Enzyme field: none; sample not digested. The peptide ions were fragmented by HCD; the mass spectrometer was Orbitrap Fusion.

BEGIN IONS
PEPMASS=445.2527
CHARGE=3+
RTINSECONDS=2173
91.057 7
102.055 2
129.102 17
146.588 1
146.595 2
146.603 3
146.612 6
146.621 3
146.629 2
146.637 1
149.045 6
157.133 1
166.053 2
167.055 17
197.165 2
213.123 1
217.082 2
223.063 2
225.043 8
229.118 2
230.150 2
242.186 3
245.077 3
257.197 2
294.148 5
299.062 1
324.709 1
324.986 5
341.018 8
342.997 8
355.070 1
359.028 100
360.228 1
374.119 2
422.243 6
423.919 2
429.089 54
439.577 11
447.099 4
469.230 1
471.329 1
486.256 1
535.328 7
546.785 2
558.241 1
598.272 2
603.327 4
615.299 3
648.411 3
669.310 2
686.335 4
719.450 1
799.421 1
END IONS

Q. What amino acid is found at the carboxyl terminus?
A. Methionine (M).

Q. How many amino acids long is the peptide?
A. 11 residues in total.

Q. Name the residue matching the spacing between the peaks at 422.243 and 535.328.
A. The peaks are 113.085 apart, matching leucine or isoleucine (L/I) with residue mass 113.084.

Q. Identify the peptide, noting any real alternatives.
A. KLDEEALLKKM(ox) [firm]

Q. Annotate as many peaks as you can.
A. 102.055 = imm E; 166.053 = y1+; 230.150 = y2-CH4SO+; 242.186 = b2+; 294.148 = y2+; 324.709 = y5++; 360.228 = y6++; 422.243 = y3+; 423.919 = p-CH4SO+++; 439.577 = p-NH3+++; 469.230 = b4-NH3+; 471.329 = y4-CH4SO+; 486.256 = b4+; 535.328 = y4+; 546.785 = y9++; 598.272 = b5-NH3+; 603.327 = y10++; 615.299 = b5+; 648.411 = y5+; 669.310 = b6-NH3+; 686.335 = b6+; 719.450 = y6+; 799.421 = b7+

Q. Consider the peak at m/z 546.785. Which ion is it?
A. The peak at m/z 546.785 is y9++: the last 9 residues (DEEALLKKM), charge 2+.

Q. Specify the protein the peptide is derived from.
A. U4/U6.U5 tri-snRNP-associated protein 1 (SART1, O43290), residues 749 to 759.